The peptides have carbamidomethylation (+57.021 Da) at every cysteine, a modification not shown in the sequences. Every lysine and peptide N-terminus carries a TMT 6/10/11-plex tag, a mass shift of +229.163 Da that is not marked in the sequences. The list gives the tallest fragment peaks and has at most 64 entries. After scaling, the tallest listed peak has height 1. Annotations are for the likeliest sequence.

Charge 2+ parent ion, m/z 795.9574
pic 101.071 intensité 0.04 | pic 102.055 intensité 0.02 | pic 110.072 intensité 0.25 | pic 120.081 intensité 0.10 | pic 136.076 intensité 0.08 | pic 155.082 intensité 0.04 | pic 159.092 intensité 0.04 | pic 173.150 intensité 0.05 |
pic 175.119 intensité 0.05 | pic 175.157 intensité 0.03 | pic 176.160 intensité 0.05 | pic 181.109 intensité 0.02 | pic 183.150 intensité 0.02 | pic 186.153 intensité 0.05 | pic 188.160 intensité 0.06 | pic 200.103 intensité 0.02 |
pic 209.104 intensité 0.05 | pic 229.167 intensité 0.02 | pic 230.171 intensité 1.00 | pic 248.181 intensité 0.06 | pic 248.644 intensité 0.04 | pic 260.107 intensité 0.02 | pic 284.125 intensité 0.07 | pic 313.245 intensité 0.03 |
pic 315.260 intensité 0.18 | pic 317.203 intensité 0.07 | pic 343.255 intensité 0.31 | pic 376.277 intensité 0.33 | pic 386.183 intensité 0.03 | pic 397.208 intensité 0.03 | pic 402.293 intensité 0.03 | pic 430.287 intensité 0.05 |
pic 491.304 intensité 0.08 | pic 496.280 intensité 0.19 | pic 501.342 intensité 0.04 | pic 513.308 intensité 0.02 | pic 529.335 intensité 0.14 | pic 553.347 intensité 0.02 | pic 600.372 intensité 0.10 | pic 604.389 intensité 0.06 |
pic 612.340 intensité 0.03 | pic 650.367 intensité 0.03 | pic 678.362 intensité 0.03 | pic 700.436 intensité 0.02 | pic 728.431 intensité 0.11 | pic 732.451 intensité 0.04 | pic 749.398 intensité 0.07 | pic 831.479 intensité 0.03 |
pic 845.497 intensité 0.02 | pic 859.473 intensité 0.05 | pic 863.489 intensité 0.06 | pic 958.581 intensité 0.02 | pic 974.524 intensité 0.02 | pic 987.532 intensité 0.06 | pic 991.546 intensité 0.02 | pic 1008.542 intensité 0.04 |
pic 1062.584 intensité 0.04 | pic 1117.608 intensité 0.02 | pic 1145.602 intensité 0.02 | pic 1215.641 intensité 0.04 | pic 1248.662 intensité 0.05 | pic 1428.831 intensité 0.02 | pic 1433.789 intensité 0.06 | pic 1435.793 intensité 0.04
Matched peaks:
m/z 376.28: y1 +K
m/z 491.30: y2 +D
m/z 604.39: y3 +I
m/z 732.45: y4 +Q
m/z 863.49: y5 +M
m/z 991.55: y6 +Q
m/z 496.28: y6^2
m/z 1062.58: y7 +A
m/z 1248.66: y8 +W
m/z 343.26: b1 +L
m/z 529.34: b2 +W
m/z 600.37: b3 +A
m/z 728.43: b4 +Q
m/z 859.47: b5 +M
m/z 987.53: b6 +Q
m/z 1215.64: b8 +ID
m/z 974.52: y6-17
m/z 315.26: a1
m/z 501.34: a2
m/z 700.44: a4
m/z 831.48: a5
m/z 200.10: internal AQ
m/z 260.11: internal QM
m/z 386.18: internal WAQ
m/z 101.07: immonium Q
m/z 159.09: immonium W
m/z 230.17: cleaved tag
Peptide call: LWAQMQIDK (very high, 99%)
Theoretical neutral mass: 1589.9005 Da
Mass error: -0.2 ppm
Bond coverage: 8 of 8
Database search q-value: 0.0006
Species: Homo sapiens
Neutral mass: 1589.900 Da

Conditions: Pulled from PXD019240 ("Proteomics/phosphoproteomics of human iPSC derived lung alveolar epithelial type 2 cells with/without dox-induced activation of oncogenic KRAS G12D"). The specimen is from Homo sapiens. The sample: strain: iPSC line with NKX2-1 GFP and SFTPC tdTomato reporters; material: iPSC-derived alveolar epithelial type 2 cells; genotype: doxycycline-inducible KRAS G12D in AAVS1; extract: whole proteome; tmt mix: doxycycline vs vehicle. The proteins underwent trypsin digestion. Source instrument: Q Exactive HF-X. Peaks come from MaxQuant's processed lists, in which most multiply charged fragments are given as 1+.